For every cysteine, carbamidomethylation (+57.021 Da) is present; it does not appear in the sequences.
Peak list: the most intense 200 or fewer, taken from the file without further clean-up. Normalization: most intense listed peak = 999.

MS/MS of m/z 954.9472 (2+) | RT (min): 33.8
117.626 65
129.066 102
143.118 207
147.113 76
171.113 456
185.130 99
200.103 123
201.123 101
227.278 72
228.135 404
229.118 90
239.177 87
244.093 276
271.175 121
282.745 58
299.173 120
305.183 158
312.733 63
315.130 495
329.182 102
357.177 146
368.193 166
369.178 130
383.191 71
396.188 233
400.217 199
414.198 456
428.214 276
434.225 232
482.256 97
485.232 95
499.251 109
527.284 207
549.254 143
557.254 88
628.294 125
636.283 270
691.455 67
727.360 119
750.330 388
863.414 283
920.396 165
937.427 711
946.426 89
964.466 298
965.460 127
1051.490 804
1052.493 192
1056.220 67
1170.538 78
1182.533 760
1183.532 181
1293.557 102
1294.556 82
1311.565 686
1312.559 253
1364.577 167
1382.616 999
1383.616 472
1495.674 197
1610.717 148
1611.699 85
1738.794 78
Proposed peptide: VAGADIAEMSTLNSDEGTK (99%)
Modifications: none; Formula: C77H129N21O33S; Theoretical neutral mass: 1907.8782 Da; Precursor error: +0.8 ppm; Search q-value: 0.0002; Observed mass: 1907.880 Da; Termini: one end was not made by the enzyme
Interpreted peaks: 147.113 = y1 | 305.183 = y3 | 434.225 = y4 | 549.254 = y5 | 636.283 = y6 | 750.330 = y7 | 863.414 = y8 | 964.466 = y9 | 1051.490 = y10 | 1182.533 = y11 | 1311.565 = y12 | 1382.616 = y13 | 1495.674 = y14 | 1610.717 = y15 | 1738.794 = y17 | 171.113 = b2 | 228.135 = b3 | 299.173 = b4 | 414.198 = b5 | 527.284 = b6 | 727.360 = b8 | 1293.557 = y12-H2O | 396.188 = b5-H2O | 143.118 = a2 | 271.175 = a4 | 946.426 = parent-NH3++ | 129.066 = internal-AG | 185.130 = internal-IA | 200.103 = internal-AGA | 201.123 = internal-DI-CO | 229.118 = internal-DI | 244.093 = internal-GAD | 315.130 = internal-AGAD | 329.182 = internal-TLN | 357.177 = internal-GADI | 1052.493 = y10 13C | 1183.532 = y11 13C | 1294.556 = y12-H2O 13C | 1312.559 = y12 13C | 1383.616 = y13 13C

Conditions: The protease here was trypsin. Measured on Q Exactive HF (HCD).